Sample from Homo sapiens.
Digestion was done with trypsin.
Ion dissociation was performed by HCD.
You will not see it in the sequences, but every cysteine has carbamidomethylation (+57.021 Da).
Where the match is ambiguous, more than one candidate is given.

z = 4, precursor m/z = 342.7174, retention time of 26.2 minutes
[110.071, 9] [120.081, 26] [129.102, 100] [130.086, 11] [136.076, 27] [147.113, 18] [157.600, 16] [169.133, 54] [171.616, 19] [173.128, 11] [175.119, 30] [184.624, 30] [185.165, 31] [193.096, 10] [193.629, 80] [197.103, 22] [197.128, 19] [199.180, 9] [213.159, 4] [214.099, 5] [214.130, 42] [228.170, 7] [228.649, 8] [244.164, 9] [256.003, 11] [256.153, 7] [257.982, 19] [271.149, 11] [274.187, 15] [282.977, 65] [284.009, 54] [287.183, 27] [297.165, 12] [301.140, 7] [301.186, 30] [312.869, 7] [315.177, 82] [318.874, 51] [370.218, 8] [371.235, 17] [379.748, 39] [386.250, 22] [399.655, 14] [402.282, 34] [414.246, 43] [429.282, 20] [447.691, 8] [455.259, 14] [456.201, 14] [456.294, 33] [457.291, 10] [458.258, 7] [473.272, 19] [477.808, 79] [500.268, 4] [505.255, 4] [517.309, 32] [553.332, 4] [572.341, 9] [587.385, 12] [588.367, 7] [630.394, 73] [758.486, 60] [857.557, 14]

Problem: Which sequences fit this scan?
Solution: GRTVPVKIDKVR [firm]

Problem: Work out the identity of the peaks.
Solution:
* 175.119 = y1
* 274.187 = y2
* 402.282 = y3
* 517.309 = y4
* 630.394 = y5
* 758.486 = y6
* 379.748 = y6²⁺
* 857.557 = y7
* 429.282 = y7²⁺
* 477.808 = y8²⁺
* 318.874 = y8³⁺
* 214.130 = b2
* 315.177 = b3
* 414.246 = b4
* 256.153 = b5²⁺
* 371.235 = y6-NH3²⁺
* 197.103 = b2-NH3
* 297.165 = b3-H2O
* 588.367 = b11-H2O²⁺
* 287.183 = a3
* 386.250 = a4
* 169.133 = int VP-CO
* 197.128 = int VP
* 228.170 = int VK
* 553.332 = int PVKID